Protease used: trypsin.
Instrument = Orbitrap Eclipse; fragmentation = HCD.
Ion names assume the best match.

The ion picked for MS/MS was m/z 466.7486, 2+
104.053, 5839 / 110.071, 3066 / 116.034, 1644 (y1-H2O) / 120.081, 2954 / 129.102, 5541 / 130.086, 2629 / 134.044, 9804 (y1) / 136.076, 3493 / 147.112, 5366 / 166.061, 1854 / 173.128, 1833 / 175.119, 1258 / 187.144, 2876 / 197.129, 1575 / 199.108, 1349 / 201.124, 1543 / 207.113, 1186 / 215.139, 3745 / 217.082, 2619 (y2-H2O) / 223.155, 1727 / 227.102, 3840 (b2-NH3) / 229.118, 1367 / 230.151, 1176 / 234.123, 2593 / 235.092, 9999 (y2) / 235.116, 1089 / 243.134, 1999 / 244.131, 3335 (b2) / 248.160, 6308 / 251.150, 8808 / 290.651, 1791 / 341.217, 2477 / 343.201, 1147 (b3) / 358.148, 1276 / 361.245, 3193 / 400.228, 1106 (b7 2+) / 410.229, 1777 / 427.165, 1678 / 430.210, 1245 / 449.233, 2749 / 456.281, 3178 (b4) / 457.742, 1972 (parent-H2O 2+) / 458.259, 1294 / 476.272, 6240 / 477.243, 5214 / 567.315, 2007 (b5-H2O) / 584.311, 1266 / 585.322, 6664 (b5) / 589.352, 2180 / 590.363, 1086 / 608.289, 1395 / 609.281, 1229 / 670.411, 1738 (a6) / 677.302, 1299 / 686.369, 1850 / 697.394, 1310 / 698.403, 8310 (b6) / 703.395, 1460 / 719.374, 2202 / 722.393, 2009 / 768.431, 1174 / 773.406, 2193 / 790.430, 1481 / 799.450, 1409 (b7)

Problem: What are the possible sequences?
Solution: KDVIELTD
Match probability: 0.99